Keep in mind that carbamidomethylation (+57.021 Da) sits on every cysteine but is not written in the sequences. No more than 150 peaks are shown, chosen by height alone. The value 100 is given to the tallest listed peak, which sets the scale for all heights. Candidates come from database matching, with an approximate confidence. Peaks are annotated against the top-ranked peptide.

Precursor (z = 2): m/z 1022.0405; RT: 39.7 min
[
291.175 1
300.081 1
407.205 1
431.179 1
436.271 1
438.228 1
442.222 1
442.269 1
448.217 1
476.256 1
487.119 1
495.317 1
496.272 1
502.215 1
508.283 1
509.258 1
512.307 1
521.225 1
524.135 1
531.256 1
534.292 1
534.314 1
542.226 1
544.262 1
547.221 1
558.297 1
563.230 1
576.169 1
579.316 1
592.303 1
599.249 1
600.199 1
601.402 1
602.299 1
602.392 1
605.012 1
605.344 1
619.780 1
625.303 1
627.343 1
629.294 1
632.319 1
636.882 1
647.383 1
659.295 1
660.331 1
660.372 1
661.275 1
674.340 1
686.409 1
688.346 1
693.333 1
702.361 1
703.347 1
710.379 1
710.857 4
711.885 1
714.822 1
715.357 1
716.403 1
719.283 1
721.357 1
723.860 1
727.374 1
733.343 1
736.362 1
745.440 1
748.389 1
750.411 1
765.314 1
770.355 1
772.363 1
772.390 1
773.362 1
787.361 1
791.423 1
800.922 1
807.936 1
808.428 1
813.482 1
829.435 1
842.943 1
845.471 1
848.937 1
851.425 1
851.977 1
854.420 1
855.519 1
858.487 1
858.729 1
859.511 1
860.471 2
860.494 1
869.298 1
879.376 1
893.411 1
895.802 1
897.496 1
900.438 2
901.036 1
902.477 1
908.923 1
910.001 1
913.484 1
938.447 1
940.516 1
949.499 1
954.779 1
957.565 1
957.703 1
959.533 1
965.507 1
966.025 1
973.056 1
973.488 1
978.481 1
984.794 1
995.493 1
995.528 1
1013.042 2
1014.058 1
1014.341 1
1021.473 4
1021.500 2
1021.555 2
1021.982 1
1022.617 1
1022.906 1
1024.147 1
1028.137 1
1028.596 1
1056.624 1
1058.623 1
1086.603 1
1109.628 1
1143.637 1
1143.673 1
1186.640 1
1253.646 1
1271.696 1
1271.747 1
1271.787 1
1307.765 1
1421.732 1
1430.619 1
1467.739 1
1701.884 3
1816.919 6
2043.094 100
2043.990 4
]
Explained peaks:
prec: 2043.094
y17: 1816.919
y16: 1701.884
prec-H2O^2+: 1013.042
b8: 900.438
y10: 1056.624
y8: 858.487
y18^2+: 965.507
y15^2+: 807.936
y16-NH3^2+: 842.943
y5: 534.292
b7: 772.390
b5: 544.262
y6: 647.383
y9: 957.565
y12: 1271.696
y14^2+: 750.411
y3: 291.175
y11: 1143.637
y9-NH3: 940.516
Potential peptides:
1. IIN[Deamidated]SDEVQSVVNPIKDGSK (confidence 0.90)
Mods: deamidation on N3 | Formula: C87H147N23O33 | Monoisotopic mass: 2042.0532 Da | Matched intensity: 58% | Bond coverage: 13 of 18 | Precursor neutral mass: 2042.066 Da | Residues the ladder does not order: E6-V7, N12-P13, K15-D16, G17-K19

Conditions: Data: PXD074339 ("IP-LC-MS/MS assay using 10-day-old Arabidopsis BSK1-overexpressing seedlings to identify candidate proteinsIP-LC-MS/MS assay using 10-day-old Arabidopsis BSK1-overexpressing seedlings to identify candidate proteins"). Organism(s): Arabidopsis thaliana. Sample conditions: material: seedlings; time: 10 days; extract: anti-GFP immunoprecipitation. Enzyme: trypsin. Instrument = timsTOF Pro; fragmentation = CID.